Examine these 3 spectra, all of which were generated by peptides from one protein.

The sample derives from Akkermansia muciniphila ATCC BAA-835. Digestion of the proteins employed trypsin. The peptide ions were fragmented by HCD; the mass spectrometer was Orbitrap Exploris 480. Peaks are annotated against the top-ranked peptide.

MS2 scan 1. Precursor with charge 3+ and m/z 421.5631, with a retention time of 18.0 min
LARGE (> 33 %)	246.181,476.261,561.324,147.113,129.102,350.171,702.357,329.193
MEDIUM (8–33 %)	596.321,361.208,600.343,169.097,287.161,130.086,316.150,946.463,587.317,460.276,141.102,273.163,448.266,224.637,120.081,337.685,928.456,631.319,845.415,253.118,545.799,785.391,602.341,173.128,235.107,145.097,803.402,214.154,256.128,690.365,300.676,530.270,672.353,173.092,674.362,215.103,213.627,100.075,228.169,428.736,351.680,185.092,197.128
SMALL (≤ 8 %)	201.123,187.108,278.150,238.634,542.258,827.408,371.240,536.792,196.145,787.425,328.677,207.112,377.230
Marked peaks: 147.113 -> y1 +K, 246.181 -> y2 +V, 361.208 -> y3 +D, 460.276 -> y4 +V, 561.324 -> y5 +T, 690.365 -> y6 +E, 787.425 -> y7 +P, 545.799 -> y9 2+ +RF, 596.321 -> y10 2+ +T, 173.092 -> b2 +AT, 329.193 -> b3 +R, 476.261 -> b4 +F, 238.634 -> b4 2+, 287.161 -> b5 2+ +P, 702.357 -> b6 +E, 351.680 -> b6 2+, 803.402 -> b7 +T, 129.102 -> y1-H2O, 130.086 -> y1-NH3, 228.169 -> y2-H2O, 672.353 -> y6-H2O, 536.792 -> y9-H2O 2+, 587.317 -> y10-H2O 2+, 785.391 -> b7-H2O, 145.097 -> a2, 448.266 -> a4, 674.362 -> a6, 173.128 -> int(TV-CO), 187.108 -> int(VD-CO), 201.123 -> int(TV), 215.103 -> int(VD), 316.150 -> int(TVD), 530.270 -> int(RFPE), 120.081 -> imm(F)
Best match: ATRFPETVDVK, almost certain

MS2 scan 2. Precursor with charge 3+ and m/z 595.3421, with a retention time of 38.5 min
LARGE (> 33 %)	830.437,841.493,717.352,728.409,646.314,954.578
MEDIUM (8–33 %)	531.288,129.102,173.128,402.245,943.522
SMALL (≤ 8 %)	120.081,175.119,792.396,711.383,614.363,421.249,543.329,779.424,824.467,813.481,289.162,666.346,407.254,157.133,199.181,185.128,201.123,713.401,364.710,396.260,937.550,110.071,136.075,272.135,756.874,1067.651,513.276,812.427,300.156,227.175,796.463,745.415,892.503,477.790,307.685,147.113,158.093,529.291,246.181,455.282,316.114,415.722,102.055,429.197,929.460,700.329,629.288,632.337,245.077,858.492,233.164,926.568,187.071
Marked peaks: 175.119 -> y1 +R, 289.162 -> y2 +N, 402.245 -> y3 +I, 531.288 -> y4 +E, 646.314 -> y5 +D, 717.352 -> y6 +A, 830.437 -> y7 +L, 415.722 -> y7 2+, 943.522 -> y8 +I, 396.260 -> b4, 543.329 -> b5 +F, 614.363 -> b6 +A, 307.685 -> b6 2+, 728.409 -> b7 +N, 364.710 -> b7 2+, 841.493 -> b8 +L, 421.249 -> b8 2+, 954.578 -> b9 +I, 477.790 -> b9 2+, 1067.651 -> b10 +L, 158.093 -> y1-NH3, 272.135 -> y2-NH3, 513.276 -> y4-H2O, 629.288 -> y5-NH3, 700.329 -> y6-NH3, 812.427 -> y7-H2O, 711.383 -> b7-NH3, 824.467 -> b8-NH3, 937.550 -> b9-NH3, 892.503 -> prec 2+, 157.133 -> int(LA-CO), 185.128 -> int(LA), 187.071 -> int(AD), 199.181 -> int(LI-CO), 227.175 -> int(LI), 245.077 -> int(DE), 300.156 -> int(LAD), 316.114 -> int(ADE), 429.197 -> int(LADE), 102.055 -> imm(E), 120.081 -> imm(F)
Best match: KGPIFANLILADEINR, almost certain

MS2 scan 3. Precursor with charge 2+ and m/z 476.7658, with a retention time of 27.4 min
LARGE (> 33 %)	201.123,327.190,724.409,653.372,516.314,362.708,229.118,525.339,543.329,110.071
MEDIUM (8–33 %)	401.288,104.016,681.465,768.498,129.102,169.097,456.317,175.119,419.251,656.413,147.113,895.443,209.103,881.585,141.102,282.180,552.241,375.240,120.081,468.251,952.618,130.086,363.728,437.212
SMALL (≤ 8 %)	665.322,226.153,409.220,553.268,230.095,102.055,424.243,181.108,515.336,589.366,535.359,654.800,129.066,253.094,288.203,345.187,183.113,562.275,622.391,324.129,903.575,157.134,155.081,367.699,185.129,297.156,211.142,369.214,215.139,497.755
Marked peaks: 175.119 -> y1 +R, 288.203 -> y2 +L, 401.288 -> y3 +I, 516.314 -> y4 +D, 653.372 -> y5 +H, 327.190 -> y5 2+, 724.409 -> y6 +A, 362.708 -> y6 2+, 419.251 -> y7 2+ +L, 229.118 -> b2 +DL, 437.212 -> b4 +AH, 552.241 -> b5 +D, 665.322 -> b6 +I, 201.123 -> a2, 409.220 -> a4, 468.251 -> prec-NH3 2+, 157.134 -> int(LA-CO), 181.108 -> int(AH-CO), 185.129 -> int(LA), 209.103 -> int(AH), 253.094 -> int(HD), 324.129 -> int(AHD), 110.071 -> imm(H)
Best match: DLAHDILR, almost certain
Likely also present: KVFPAIAGAPALSPKPLVK [z=4] - 147.113 -> y1, 375.240 -> b3, 456.317 -> y4, 543.329 -> b5, 656.413 -> b6, 681.465 -> y6, 768.498 -> y7, 881.585 -> y8, 952.618 -> y9

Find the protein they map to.
ATPase associated with various cellular activities AAA_3 (Amuc_1781, B2UMP3).

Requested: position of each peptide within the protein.
KGPIFANLILADEINR (104-119), ATRFPETVDVK (240-250), DLAHDILR (290-297).

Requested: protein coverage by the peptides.
Together they cover 35 out of 327 residues (11%).